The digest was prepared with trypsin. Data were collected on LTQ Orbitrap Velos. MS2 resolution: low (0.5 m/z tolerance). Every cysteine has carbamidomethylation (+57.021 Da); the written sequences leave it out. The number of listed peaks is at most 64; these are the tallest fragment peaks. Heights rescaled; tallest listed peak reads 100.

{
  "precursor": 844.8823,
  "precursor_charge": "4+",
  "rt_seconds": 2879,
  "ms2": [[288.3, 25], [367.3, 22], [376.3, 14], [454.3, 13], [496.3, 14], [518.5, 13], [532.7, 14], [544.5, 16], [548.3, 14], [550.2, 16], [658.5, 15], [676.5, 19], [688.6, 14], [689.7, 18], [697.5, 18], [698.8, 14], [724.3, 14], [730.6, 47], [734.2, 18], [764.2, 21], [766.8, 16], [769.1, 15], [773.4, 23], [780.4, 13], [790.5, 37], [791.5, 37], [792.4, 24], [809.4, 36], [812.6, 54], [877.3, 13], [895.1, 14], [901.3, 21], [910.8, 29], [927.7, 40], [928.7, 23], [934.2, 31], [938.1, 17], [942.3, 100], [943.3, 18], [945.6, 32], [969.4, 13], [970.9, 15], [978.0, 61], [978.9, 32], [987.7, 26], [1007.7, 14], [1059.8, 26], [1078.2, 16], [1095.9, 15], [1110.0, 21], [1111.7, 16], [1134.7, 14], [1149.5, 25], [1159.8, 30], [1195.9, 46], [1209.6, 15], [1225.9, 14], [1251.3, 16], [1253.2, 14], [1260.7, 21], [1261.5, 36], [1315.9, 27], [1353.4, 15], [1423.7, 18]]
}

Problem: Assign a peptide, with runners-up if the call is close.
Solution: VDKNSWQEGDTYACVVM(ox)HEALHNHYTQK
Match confidence: almost certain, 98%

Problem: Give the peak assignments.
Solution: y3 376.3, b5 544.5, y5-H2O 658.5, y5 676.5, y11(2+) 689.7, b6 730.6, y6 790.5, y13(2+) 812.6, y7 927.7, y7+i 928.7, y15(2+) 942.3, y23(3+) 945.6, b8 987.7, y9 1111.7, b10 1159.8, y20(2+) 1195.9, b21(2+) 1225.9, b11 1260.7, b12 1423.7

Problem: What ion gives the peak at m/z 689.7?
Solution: The ion y11(2+) accounts for m/z 689.7: the last 11 residues (HEALHNHYTQK), charge 2+.

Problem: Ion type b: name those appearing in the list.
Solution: b5, b6, b8, b10, b11, b12 and b21.